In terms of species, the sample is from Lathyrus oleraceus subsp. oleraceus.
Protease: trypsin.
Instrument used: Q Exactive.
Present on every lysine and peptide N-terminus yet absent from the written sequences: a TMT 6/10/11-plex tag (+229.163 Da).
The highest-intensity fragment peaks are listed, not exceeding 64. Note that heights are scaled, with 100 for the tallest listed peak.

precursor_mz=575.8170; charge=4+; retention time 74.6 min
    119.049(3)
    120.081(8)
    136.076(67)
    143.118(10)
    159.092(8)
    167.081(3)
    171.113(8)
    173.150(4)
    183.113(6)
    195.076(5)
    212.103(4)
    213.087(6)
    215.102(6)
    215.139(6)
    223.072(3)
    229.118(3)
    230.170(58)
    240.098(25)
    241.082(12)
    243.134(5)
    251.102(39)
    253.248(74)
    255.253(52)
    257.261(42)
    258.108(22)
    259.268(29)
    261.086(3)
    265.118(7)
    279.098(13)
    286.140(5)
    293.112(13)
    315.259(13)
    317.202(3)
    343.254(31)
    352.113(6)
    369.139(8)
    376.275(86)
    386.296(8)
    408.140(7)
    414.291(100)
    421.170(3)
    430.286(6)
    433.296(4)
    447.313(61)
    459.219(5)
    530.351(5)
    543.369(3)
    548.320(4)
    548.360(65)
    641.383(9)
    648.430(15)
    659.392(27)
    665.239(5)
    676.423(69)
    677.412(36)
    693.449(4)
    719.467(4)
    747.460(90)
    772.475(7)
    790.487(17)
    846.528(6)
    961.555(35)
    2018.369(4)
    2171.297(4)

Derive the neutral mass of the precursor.
Result 2299.239 Da; calc: (m/z − 1.00728) × 4.

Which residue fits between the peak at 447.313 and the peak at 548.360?
Here the gap is 101.047, a match for threonine (T) with its residue mass of 101.048.

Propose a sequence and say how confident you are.
LAYVAVDYEQELETAK 99%

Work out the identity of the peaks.
376.275 (y1 +K), 447.313 (y2 +A), 548.360 (y3 +T), 790.487 (y5 +LE), 343.254 (b1 +L), 414.291 (b2 +A), 676.423 (b4 +YV), 747.460 (b5 +A), 846.528 (b6 +V), 961.555 (b7 +D), 430.286 (y2-NH3), 530.351 (y3-H2O), 659.392 (y4-H2O), 772.475 (y5-H2O), 315.259 (a1), 386.296 (a2), 648.430 (a4), 719.467 (a5), 143.118 (internal VA-CO), 171.113 (internal VA), 215.102 (internal VD), 215.139 (internal EL-CO), 240.098 (internal EQ-H2O), 243.134 (internal EL), 251.102 (internal DY-CO), 258.108 (internal EQ), 265.118 (internal YE-CO), 279.098 (internal DY), 286.140 (internal AVD), 293.112 (internal YE), 408.140 (internal DYE), 421.170 (internal YEQ), 136.076 (imm(Y)), 230.170 (tag ion)

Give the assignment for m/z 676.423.
For m/z 676.423, the assignment is b4: the first 4 residues (LAYV), charge 1+.

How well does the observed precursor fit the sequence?
We calculate m/z 575.8161, so the error is +1.5 ppm.

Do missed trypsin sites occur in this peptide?
No.